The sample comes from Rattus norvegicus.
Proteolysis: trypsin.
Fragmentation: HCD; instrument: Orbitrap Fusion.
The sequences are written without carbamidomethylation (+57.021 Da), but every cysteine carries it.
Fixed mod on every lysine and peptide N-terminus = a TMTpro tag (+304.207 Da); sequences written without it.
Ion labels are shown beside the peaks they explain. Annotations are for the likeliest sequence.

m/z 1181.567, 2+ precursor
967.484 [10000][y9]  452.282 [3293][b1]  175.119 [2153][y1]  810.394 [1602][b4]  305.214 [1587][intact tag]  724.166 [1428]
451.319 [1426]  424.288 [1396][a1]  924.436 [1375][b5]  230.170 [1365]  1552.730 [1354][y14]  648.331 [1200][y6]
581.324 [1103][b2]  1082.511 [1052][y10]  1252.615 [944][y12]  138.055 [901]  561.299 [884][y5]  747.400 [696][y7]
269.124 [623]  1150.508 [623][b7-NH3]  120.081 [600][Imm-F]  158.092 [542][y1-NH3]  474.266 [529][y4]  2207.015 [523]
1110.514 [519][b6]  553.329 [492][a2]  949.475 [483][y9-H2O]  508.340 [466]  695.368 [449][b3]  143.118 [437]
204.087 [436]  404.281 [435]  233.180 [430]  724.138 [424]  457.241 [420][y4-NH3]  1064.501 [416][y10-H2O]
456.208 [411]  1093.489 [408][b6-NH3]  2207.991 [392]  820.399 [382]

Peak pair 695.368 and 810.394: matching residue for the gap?
The difference is 115.026, which corresponds to aspartate (D), residue mass 115.027.

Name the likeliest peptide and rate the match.
FENDNWGLDGYVSSGLER
Assignment confidence: 99%